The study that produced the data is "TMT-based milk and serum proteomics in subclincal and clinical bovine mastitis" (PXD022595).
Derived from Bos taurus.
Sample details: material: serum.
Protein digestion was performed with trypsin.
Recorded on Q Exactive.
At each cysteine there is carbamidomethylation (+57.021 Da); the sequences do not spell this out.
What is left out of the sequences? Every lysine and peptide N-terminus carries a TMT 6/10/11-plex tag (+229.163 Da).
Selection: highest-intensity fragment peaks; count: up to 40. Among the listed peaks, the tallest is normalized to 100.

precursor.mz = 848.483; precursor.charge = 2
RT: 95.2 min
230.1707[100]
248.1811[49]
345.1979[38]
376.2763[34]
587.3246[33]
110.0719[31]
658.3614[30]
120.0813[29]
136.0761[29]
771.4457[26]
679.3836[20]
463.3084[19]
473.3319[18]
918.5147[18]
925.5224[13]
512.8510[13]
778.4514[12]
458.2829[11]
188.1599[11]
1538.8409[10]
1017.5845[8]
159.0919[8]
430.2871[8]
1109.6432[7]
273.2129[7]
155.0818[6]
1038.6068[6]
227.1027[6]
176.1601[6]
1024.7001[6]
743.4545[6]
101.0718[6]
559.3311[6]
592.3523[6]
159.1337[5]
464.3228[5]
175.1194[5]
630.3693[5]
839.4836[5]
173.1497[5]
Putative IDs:
  DIEALFVSESK, very high
Theoretical neutral mass: 1694.9496 Da
Matched intensity: 66%
From protein: Complement factor B (CFB, P81187)
Species: Bos taurus
Order taken from the database: none
Ions assigned: 120.0813 = immonium F; 230.1707 = intact tag; 345.1979 = b1; 376.2763 = y1; 430.2871 = a2; 458.2829 = b2; 463.3084 = y2; 559.3311 = a3; 587.3246 = b3; 592.3523 = y3; 630.3693 = a4; 658.3614 = b4; 679.3836 = y4; 743.4545 = a5; 771.4457 = b5; 778.4514 = y5; 839.4836 = p-H2O^2; 918.5147 = b6; 925.5224 = y6; 1017.5845 = b7; 1038.6068 = y7; 1109.6432 = y8